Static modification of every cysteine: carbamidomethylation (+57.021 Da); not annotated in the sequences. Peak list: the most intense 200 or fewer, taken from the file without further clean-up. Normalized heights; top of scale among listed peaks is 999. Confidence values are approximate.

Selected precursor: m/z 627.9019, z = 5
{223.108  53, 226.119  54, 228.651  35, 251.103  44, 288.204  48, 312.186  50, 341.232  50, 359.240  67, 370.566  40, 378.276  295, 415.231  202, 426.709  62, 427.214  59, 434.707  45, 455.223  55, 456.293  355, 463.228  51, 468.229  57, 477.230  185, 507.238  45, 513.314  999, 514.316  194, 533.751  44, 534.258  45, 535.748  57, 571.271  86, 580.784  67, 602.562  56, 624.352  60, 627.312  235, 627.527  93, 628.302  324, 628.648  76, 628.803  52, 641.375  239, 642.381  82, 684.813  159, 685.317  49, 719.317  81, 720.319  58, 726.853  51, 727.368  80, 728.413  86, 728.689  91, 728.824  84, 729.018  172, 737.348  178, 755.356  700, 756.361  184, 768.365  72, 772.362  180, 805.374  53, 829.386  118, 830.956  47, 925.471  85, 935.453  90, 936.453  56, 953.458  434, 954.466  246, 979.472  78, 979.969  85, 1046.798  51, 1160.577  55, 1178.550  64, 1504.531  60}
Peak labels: 513.314 y5, 755.356 b8, 953.458 b10, 456.293 y4, 954.466 b10 13C, 641.375 y6, 514.316 y5 13C, 477.230 b10²⁺, 756.361 b8 13C, 737.348 b8-H2O, 935.453 b10-H2O, 571.271 b6, 728.413 y7, 979.969 y22²⁺ 13C, 925.471 a10, 642.381 y6 13C, 727.368 a8, 979.472 y22²⁺, 580.784 b13-H2O²⁺, 359.240 y3, 426.709 b9²⁺, 624.352 y6-NH3, 427.214 b9²⁺ 13C, 468.229 b10-H2O²⁺, 936.453 b10-H2O 13C, 1160.577 b13-H2O, 226.119 internal PGA, 726.853 y17²⁺, 341.232 y3-H2O, 288.204 y2, 228.651 y4²⁺
Assignment: GWRGGGPSPTPGAPSPSHHGSAGGGGGSSQGPALR
Match probability: 0.90
Elemental formula: C131H199N47O44
Theoretical neutral mass: 3134.4779 Da
Mass error: -1.5 ppm
Matched intensity: 61%
Protein: SH3 and multiple ankyrin repeat domains protein 1 (SHANK1, Q9Y566)
Precursor neutral mass: 3134.473 Da
Stretches of unproven order: G1-G6, P7-S8, P11-A13, P14-H18, H19-S28, L34-R35

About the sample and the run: The sample was prepared from Homo sapiens. Recorded for this sample: strain: U2OS; extract: His10-SUMO-2 conjugate purification (denaturing). Digestion enzyme: trypsin. Fragment ions were generated by HCD.